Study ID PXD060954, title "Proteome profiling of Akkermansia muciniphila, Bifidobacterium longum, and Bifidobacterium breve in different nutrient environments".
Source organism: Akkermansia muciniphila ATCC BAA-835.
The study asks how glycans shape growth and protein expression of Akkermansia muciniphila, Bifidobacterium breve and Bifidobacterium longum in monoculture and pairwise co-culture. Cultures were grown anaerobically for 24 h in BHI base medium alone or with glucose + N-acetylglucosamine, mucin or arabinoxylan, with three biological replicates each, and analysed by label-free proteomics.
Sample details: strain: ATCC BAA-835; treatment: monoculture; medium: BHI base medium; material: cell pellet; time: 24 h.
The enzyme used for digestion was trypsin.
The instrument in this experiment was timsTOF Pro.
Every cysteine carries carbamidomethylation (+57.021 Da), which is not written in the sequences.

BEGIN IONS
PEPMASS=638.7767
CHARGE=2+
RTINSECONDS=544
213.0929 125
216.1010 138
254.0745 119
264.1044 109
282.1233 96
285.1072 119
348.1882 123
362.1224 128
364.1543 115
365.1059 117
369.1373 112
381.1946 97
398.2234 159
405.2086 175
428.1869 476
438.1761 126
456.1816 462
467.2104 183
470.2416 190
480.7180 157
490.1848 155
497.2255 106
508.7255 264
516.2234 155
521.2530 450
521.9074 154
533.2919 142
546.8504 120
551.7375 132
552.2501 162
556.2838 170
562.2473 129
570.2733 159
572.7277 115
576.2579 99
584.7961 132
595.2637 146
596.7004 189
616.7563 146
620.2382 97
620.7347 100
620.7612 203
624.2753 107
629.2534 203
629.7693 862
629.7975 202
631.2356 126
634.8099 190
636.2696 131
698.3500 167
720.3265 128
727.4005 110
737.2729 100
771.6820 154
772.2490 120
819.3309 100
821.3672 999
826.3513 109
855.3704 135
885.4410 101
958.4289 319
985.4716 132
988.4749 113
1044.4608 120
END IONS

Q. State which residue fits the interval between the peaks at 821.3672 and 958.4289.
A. Gap of 137.0617 observed, consistent with residue mass 137.0589 for histidine (H).

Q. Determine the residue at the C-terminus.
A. Arginine, R.

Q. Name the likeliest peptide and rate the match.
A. SSSGHWNNTMR (98%)

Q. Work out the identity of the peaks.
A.
821.3672 y6
629.7693 parent-18^2+
428.1869 a5
456.1816 b5
521.2530 y4
958.4289 y7
595.2637 y10^2+
551.7375 y9^2+
438.1761 b5-18

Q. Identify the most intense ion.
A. m/z 821.3672 is assigned as y6, that is, the last 6 residues (WNNTMR), charge 1+.